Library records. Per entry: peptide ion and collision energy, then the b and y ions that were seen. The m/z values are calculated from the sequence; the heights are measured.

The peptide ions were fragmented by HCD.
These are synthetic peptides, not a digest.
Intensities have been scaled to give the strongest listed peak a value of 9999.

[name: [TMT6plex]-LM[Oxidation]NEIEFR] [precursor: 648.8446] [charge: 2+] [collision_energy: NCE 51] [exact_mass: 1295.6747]
	[175.119 9999] [y1]
	[322.187 9999] [y2]
	[343.254 5000] [b1]
	[451.230 800] [y3]
	[490.290 800] [b2]
	[564.314 1500] [y4]
	[604.333 700] [b3]
	[693.357 400] [y5]
	[733.375 400] [b4]
	[807.400 600] [y6]
END

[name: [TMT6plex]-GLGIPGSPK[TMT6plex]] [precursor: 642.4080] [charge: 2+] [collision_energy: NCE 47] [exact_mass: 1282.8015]
	[287.192 4799] [b1]
	[376.276 1600] [y1]
	[400.276 3300] [b2]
	[457.297 9999] [b3]
	[473.328 4799] [y2]
	[560.361 600] [y3]
	[570.381 1999] [b4]
	[617.382 600] [y4]
	[714.435 2800] [y5]
	[724.456 200] [b6]
	[811.488 200] [b7]
END

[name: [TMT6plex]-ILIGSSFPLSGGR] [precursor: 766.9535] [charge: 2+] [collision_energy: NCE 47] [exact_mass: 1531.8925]
	[175.119 3200] [y1]
	[232.140 500] [y2]
	[289.162 1100] [y3]
	[343.254 9999] [b1]
	[376.194 1200] [y4]
	[454.235 100] [y9 2+]
	[456.338 5800] [b2]
	[489.278 300] [y5]
	[569.422 1800] [b3]
	[586.331 2099] [y6]
	[626.444 1300] [b4]
	[713.476 1300] [b5]
	[733.399 600] [y7]
	[800.508 1300] [b6]
	[820.431 400] [y8]
	[907.463 300] [y9]
	[964.485 1100] [y10]
	[1077.569 600] [y11]
	[1190.653 600] [y12]
END

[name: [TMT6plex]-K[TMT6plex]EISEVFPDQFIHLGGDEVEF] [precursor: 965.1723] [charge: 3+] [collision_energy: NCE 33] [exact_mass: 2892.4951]
	[166.086 1300] [y1]
	[294.218 100] [b1 2+]
	[295.129 300] [y2]
	[358.739 1800] [b2 2+]
	[394.197 100] [y3]
	[415.281 1300] [b3 2+]
	[458.797 1100] [b4 2+]
	[523.318 9599] [b5 2+]
	[572.853 9999] [b6 2+]
	[587.428 400] [b1]
	[646.387 8998] [b7 2+]
	[694.913 300] [b8 2+]
	[716.471 300] [b2]
	[752.427 3300] [b9 2+]
	[816.456 3701] [b10 2+]
	[829.555 300] [b3]
	[865.394 300] [y8]
	[889.990 3501] [b11 2+]
	[916.587 200] [b4]
	[946.532 2199] [b12 2+]
	[1002.453 1300] [y9]
	[1015.062 900] [b13 2+]
	[1045.629 900] [b5]
	[1071.604 300] [b14 2+]
	[1100.114 100] [b15 2+]
	[1115.537 200] [y10]
	[1144.698 1400] [b6]
	[1186.139 400] [b17 2+]
	[1250.660 500] [b18 2+]
	[1262.605 100] [y11]
	[1291.766 1500] [b7]
	[1300.194 300] [b19 2+]
	[1364.715 100] [b20 2+]
	[1390.664 100] [y12]
	[1503.846 100] [b9]
	[1602.743 500] [y14]
	[1749.812 100] [y15]
END

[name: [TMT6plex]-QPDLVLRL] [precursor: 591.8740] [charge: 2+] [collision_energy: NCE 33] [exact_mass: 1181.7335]
	[132.102 500] [y1]
	[288.203 800] [y2]
	[358.229 9999] [b1]
	[401.287 700] [y3]
	[500.355 1100] [y4]
	[526.327 3601] [b7 2+]
	[570.308 7900] [b3]
	[613.440 6601] [y5]
	[683.393 2600] [b4]
	[782.461 3601] [b5]
	[825.519 7299] [y7]
	[895.545 1400] [b6]
END

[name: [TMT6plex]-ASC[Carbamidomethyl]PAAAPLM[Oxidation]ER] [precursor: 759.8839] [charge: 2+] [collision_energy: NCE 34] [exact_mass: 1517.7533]
	[175.119 9701] [y1]
	[301.207 9701] [b1]
	[304.162 2300] [y2]
	[388.239 5898] [b2]
	[451.197 200] [y3]
	[548.270 9999] [b3]
	[564.281 100] [y4]
	[566.268 200] [y10 2+]
	[645.323 600] [b4]
	[661.334 1300] [y5]
	[716.360 2900] [b5]
	[732.371 800] [y6]
	[787.397 4799] [b6]
	[803.408 400] [y7]
	[858.434 8197] [b7]
	[874.445 200] [y8]
	[955.487 200] [b8]
	[971.498 2099] [y9]
	[1068.571 1300] [b9]
	[1131.529 500] [y10]
	[1215.606 200] [b10]
	[1218.561 700] [y11]
	[1344.649 300] [b11]
END

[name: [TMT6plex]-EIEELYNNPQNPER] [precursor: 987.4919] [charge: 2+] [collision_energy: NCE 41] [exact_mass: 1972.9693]
	[175.119 4499] [y1]
	[304.162 200] [y2]
	[359.213 9999] [b1]
	[401.214 2900] [y3]
	[472.297 2800] [b2]
	[515.257 1100] [y4]
	[566.263 400] [y9 2+]
	[601.339 4799] [b3]
	[643.316 300] [y5]
	[730.382 8100] [b4]
	[740.369 3300] [y6]
	[843.466 4499] [b5]
	[854.411 900] [y7]
	[968.454 800] [y8]
	[1006.529 1600] [b6]
	[1120.572 1200] [b7]
	[1131.518 1000] [y9]
	[1234.615 800] [b8]
	[1244.602 1000] [y10]
	[1373.644 500] [y11]
	[1502.687 400] [y12]
	[1615.771 500] [y13]
END